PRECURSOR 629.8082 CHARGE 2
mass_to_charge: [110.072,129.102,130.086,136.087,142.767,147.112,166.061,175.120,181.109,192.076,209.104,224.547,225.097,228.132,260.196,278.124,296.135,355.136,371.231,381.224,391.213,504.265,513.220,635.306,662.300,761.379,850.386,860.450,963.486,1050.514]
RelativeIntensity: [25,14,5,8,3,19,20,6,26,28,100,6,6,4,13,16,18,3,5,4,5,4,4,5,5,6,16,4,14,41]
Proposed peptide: AHSISQMDELK (prob. 99%)
Modifications: none
Calculated monoisotopic mass: 1257.6023 Da
Precursor error: -0.4 ppm
Share of listed intensity explained: 76%
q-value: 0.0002
Order taken from the database: A1-H2, S5-Q6, D8-E9
Peak assignments: {"immonium H": 110.072, "y1-H2O": 129.102, "y1-NH3": 130.086, "y1": 147.112, "a2": 181.109, "b2": 209.104, "internal HS": 225.097, "y2": 260.196, "b3-H2O": 278.124, "b3": 296.135, "y3-H2O": 371.231, "b4-H2O": 391.213, "y4": 504.265, "y5": 635.306, "y7": 850.386, "y8": 963.486, "y9": 1050.514}

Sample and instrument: Source species: Verticillium dahliae JR2. Sample details: strain: JR2; material: mycelium; medium: simulated xylem medium; time: 2 days; extract: GFP pull-down eluate. Proteolysis was carried out with trypsin. Acquisition instrument: Q Exactive HF. Multiply charged fragments may be listed at their singly charged m/z, since the data were charge-deconvoluted.